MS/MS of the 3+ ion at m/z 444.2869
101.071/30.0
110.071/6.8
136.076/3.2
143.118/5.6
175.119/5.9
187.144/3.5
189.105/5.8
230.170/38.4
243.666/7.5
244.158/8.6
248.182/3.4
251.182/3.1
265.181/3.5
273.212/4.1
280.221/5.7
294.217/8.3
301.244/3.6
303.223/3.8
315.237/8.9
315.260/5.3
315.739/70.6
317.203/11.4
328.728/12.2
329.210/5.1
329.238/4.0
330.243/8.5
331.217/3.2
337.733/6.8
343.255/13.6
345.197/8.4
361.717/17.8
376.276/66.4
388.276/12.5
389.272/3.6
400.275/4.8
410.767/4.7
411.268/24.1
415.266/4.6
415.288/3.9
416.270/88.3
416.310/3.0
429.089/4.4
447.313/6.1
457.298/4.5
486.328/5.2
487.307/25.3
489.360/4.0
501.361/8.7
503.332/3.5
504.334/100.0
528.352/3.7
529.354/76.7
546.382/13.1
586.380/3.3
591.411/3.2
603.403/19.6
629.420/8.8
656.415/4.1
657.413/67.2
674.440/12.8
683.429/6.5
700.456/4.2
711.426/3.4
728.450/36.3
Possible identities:
#1 [+229.1629]-SVIQAVQK[+229.1629]: 0.90
#2 [+229.1629]-SVLQAVQK[+229.1629]: 0.10
These differ only by I and L, which have the same mass.
Calculated mass: 1329.8386 Da
Mass error: +0.2 ppm
Explained intensity: 65%
Backbone bonds with an ion: 7 of 7
Marked peaks (best match):
m/z 101.071: imm(Q)
m/z 230.170: cleaved tag
m/z 244.158: y2-NH3++
m/z 317.203: b1
m/z 329.210: y4-NH3++
m/z 376.276: y1
m/z 388.276: a2
m/z 416.270: b2
m/z 487.307: y2-NH3
m/z 501.361: a3
m/z 504.334: y2
m/z 529.354: b3
m/z 586.380: y3-NH3
m/z 603.403: y3
m/z 629.420: a4
m/z 657.413: b4
m/z 674.440: y4
m/z 700.456: a5
m/z 711.426: b5-NH3
m/z 728.450: b5

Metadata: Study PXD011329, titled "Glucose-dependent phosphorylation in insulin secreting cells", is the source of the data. This sample is of Rattus norvegicus origin. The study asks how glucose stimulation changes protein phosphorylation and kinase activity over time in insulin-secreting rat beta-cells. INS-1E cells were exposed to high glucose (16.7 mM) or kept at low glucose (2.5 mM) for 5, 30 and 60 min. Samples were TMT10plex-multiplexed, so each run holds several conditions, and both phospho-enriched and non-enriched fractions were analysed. Experimental condition: strain: INS-1E; material: cell lysate; medium: Krebs-Ringer bicarbonate HEPES buffer; multiplexed conditions: high glucose 16.7 mM and low glucose 2.5 mM at 5, 30 and 60 min. Proteins were subjected to digestion with trypsin. What were the spectra measured on? LTQ Orbitrap Elite.